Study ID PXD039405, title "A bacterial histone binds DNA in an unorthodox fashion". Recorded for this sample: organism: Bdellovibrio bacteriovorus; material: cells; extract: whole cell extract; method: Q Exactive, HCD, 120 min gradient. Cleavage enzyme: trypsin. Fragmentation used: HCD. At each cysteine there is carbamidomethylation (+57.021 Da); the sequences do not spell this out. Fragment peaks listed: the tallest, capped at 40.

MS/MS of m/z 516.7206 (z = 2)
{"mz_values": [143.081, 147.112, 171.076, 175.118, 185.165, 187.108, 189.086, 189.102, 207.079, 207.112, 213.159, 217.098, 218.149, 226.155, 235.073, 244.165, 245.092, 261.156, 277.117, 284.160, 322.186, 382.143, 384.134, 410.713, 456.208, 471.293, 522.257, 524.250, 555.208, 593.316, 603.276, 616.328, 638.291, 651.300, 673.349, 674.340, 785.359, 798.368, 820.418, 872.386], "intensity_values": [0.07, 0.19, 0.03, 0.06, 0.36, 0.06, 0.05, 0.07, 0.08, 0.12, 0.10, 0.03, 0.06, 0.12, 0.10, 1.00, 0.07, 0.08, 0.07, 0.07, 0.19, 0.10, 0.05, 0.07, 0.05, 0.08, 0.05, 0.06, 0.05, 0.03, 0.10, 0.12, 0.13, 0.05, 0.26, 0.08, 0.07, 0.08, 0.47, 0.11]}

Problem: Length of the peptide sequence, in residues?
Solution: Its length is 8 residues.

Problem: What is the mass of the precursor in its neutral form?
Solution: 1031.427 Da; that is (m/z − 1.00728) times 2.

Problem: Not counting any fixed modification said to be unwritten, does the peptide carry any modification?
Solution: Yes, it has oxidation on M1.

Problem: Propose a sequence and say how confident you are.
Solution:
1. M(ox)SFEYDPK (98%)

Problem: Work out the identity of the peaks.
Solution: y1 (147.112), b2-CH4SO (171.076), a2 (207.079), y2-H2O (226.155), b2 (235.073), y2 (244.165), b3 (382.143), y4 (522.257), internal-FEYD (555.208), y5 (651.300), y6 (798.368)